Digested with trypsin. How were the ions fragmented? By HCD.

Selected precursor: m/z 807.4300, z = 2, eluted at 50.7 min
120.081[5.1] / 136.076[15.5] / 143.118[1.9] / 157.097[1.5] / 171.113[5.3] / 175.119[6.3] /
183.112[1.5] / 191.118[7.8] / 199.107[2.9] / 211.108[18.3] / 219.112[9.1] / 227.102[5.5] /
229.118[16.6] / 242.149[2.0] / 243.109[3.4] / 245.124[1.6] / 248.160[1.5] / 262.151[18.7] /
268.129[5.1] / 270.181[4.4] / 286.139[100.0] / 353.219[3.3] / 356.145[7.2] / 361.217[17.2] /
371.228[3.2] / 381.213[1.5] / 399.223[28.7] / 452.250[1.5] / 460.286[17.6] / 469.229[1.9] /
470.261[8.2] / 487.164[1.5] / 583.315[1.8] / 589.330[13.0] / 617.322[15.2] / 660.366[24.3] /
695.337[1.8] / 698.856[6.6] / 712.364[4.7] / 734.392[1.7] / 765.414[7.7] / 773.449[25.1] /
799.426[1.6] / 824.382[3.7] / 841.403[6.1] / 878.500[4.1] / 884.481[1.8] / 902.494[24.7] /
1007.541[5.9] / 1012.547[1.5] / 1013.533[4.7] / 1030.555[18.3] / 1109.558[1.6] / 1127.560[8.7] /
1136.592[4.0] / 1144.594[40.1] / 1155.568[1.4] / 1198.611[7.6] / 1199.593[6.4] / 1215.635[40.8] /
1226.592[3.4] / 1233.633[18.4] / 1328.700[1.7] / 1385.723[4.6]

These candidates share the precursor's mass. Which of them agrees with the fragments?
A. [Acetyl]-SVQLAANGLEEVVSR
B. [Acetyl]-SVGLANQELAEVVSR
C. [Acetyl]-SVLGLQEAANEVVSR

[Acetyl]-SVGLANQELAEVVSR, listed as B.

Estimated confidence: confident, 99%
Annotated peaks: internal GL-CO (143.118); internal VG (157.097); internal GL (171.113); y1 (175.119); b2-H2O (211.108); b2 (229.118); internal GLA (242.149); internal NQ (243.109); y2-NH3 (245.124); y2 (262.151); b3-H2O (268.129); internal VGL (270.181); b3 (286.139); y3 (361.217); a4 (371.228); b4-H2O (381.213); b4 (399.223); b5-H2O (452.250); y4 (460.286); b5 (470.261); y5 (589.330); y6 (660.366); b7-NH3 (695.337); b7 (712.364); y14-NH3++ (734.392); y7 (773.449); b8-NH3 (824.382); b8 (841.403); y8-H2O (884.481); y8 (902.494); y9-H2O (1012.547); y9-NH3 (1013.533); y9 (1030.555); y10-NH3 (1127.560); y10 (1144.594); y11-NH3 (1198.611); y11 (1215.635); y13 (1385.723)